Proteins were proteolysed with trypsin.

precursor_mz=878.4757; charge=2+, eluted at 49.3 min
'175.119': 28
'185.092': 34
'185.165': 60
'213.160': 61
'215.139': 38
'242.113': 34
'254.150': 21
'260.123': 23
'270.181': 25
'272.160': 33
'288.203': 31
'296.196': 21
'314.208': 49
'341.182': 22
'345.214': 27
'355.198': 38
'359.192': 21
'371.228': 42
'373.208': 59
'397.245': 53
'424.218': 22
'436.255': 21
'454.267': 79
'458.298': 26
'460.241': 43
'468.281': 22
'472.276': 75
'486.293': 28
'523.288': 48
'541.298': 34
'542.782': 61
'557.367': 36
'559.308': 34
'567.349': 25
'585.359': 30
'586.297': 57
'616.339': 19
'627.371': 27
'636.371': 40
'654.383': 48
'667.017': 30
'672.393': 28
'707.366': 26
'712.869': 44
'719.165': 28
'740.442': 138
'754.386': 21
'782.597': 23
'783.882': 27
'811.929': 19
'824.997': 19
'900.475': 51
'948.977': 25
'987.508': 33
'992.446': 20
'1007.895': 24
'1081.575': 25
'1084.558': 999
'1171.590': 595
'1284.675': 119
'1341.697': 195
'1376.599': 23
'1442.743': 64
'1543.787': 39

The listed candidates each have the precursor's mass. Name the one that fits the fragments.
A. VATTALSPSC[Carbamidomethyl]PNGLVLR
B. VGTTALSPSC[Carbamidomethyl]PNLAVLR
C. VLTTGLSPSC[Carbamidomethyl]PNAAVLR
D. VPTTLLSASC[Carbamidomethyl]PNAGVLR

Final answer: C, VLTTGLSPSC[Carbamidomethyl]PNAAVLR. Matched b and y ion counts: 5 for A, 3 for B, 18 for C and 2 for D.

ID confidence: high, 99%
Peak identities: 175.119 is y1, 288.203 is y2, 740.442 is y7, 900.475 is y8, 987.508 is y9, 1084.558 is y10, 542.782 is y10++, 1171.590 is y11, 586.297 is y11++, 1284.675 is y12, 1341.697 is y13, 1442.743 is y14, 1543.787 is y15, 213.160 is b2, 314.208 is b3, 472.276 is b5, 585.359 is b6, 672.393 is b7, 712.869 is y14-H2O++, 296.196 is b3-H2O, 397.245 is b4-H2O, 454.267 is b5-H2O, 567.349 is b6-H2O, 654.383 is b7-H2O, 185.165 is a2, 557.367 is a6, 185.092 is internal SP, 215.139 is internal LT, 242.113 is internal TTG-H2O, 254.150 is internal TGL-H2O, 260.123 is internal TTG, 272.160 is internal TGL, 355.198 is internal GLSP, 359.192 is internal TGLS, 373.208 is internal LTTG